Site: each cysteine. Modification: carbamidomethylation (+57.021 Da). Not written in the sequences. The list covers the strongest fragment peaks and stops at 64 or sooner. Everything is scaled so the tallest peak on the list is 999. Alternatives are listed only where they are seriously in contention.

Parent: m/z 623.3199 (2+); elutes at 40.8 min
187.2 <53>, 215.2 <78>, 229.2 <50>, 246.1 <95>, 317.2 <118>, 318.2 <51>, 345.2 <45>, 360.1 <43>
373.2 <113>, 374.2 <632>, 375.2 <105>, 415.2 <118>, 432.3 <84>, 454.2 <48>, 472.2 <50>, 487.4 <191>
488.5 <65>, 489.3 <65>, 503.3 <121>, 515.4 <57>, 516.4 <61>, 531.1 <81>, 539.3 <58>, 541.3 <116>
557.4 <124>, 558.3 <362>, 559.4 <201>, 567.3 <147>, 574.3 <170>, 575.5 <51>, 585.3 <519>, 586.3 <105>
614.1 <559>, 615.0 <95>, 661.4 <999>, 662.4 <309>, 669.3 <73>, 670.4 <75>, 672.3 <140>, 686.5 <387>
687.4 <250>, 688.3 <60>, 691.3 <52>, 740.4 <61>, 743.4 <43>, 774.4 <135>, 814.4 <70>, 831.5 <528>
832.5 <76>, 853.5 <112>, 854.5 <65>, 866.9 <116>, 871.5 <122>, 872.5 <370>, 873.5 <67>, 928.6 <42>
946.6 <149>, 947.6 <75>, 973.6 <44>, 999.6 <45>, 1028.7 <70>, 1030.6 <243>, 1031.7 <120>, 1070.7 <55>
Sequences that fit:
  ADLDGISAADVAK - confident, 99%
Elemental formula: C52H88N14O21; Calculated mass: 1244.6248 Da; Mass error: +0.3 ppm; Matched intensity: 49%; Bond coverage: 9 of 12; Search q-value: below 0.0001; Protein match: Triosephosphate isomerase (tpiA, U1GGV1); Organism: Cutibacterium granulosum; Measured neutral mass: 1244.625 Da; Order not shown by the fragments: A1-D2, V11-K13
Identified fragments: y7 = 661.4, precursor-H2O++ = 614.1, y9 = 831.5, b6 = 585.3, y7 M+1 = 662.4, y6 = 574.3, y10 = 946.6, b6-H2O = 567.3, b7 = 672.3, y8 = 774.4, y6-NH3 or a6 = 557.4, y5 = 503.3, b4 = 415.2, y3 = 317.2, b6 M+1 = 586.3, y4 = 432.3, y9 M+1 = 832.5, y10 M+1 = 947.6, b9 = 814.4, b2 = 187.2, y6 M+1 = 575.5, b5 = 472.2, b5-H2O = 454.2, b8 = 743.4, y10-H2O = 928.6

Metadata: The biological material was derived from Cutibacterium granulosum DSM 20700. Protein cleavage by trypsin. Instrument and fragmentation method: Orbitrap Fusion Lumos, CID. Fragment tolerance: 0.5 m/z.